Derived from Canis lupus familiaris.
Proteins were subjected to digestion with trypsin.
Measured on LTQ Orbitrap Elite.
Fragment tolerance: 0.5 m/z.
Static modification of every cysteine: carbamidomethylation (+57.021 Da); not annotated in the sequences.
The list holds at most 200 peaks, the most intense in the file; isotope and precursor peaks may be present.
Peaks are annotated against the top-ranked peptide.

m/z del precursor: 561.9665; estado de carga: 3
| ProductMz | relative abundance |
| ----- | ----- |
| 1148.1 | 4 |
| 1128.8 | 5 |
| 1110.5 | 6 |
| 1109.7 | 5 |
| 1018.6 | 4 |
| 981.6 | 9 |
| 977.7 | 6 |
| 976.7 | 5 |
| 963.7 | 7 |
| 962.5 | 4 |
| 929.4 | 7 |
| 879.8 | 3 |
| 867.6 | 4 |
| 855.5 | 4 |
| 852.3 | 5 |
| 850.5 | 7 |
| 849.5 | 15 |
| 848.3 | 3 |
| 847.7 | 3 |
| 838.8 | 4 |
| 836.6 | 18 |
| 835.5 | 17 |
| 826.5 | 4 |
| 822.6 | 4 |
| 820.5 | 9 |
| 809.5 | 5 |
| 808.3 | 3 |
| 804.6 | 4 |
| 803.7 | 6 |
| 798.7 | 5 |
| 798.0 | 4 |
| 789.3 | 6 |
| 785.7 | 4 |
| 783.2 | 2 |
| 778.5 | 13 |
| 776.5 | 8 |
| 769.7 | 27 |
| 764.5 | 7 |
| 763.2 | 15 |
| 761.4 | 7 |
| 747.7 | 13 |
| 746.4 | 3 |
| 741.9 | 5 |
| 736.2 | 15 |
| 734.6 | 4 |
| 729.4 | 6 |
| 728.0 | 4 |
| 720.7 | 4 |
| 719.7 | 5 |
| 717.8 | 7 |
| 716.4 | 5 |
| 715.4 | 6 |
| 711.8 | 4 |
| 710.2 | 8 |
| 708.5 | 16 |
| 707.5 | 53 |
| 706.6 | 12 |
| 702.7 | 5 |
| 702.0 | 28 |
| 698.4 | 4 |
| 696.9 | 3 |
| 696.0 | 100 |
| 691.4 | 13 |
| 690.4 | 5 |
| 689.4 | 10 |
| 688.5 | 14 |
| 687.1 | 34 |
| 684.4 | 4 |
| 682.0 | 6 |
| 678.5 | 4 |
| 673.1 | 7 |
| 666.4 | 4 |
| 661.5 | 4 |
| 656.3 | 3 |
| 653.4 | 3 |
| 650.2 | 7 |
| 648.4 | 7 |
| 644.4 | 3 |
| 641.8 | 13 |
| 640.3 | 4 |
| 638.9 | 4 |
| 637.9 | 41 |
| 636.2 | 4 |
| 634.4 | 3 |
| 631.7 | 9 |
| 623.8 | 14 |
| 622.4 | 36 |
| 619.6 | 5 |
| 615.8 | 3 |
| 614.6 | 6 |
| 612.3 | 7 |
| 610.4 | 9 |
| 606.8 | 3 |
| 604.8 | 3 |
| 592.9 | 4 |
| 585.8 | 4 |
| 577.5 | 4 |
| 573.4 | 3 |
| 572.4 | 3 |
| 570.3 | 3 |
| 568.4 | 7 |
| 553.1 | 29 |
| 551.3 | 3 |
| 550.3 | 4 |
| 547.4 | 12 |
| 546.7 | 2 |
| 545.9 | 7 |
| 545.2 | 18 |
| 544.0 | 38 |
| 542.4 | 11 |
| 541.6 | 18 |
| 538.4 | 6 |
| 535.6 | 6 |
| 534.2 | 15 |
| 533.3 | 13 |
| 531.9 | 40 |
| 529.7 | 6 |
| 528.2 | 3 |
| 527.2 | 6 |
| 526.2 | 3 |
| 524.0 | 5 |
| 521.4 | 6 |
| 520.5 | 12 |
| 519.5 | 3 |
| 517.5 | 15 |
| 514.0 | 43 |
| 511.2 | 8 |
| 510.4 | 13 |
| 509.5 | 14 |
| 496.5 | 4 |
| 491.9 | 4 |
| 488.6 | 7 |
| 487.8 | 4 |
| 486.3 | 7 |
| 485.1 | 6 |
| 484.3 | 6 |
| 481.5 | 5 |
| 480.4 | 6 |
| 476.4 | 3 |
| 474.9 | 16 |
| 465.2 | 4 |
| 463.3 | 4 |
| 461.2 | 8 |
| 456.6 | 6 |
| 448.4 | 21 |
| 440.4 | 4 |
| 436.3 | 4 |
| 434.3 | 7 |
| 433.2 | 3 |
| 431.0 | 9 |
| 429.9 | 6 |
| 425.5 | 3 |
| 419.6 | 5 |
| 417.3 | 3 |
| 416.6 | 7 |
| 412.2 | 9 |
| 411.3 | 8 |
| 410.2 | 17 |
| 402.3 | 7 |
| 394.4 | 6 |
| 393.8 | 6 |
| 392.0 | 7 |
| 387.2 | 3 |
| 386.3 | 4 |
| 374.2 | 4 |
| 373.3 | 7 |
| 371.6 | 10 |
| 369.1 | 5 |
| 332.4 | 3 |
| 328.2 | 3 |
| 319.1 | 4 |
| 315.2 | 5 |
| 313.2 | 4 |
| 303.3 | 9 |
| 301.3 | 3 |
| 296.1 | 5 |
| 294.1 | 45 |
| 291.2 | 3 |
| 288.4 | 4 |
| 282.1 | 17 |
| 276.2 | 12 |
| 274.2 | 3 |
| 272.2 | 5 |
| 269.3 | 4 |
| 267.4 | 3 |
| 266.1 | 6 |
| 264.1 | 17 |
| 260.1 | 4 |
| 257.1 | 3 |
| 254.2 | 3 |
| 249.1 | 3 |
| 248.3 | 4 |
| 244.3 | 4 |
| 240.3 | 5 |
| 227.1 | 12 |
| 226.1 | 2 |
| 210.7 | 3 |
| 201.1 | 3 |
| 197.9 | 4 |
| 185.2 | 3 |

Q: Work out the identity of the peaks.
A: 696.0 is b13++; 707.5 is y6; 294.1 is y2; 514.0 is y13+++; 637.9 is y11++; 531.9 is y9++; 622.4 is b6; 687.1 is b13-H2O++; 702.0 is y12++; 769.7 is b14++; 835.5 is y7; 282.1 is b3; 264.1 is b3-H2O; 410.2 is b4; 474.9 is y8++; 708.5 is y6 13C; 736.2 is b7; 849.5 is b8; 533.3 is y14+++; 276.2 is y2-H2O; 631.7 is b12++; 850.5 is b8 13C

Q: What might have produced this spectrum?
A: SGHKPDNIKGNLEFK
Confidence: 0.99

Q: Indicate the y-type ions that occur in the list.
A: y2, y6, y7, y8, y9, y11, y12, y13 and y14.

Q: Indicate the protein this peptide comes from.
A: ATP binding cassette subfamily B member 1 (ABCB1, A0A8I3N2I4), residues 383 to 397 (not unique: other genes encoding it, 3).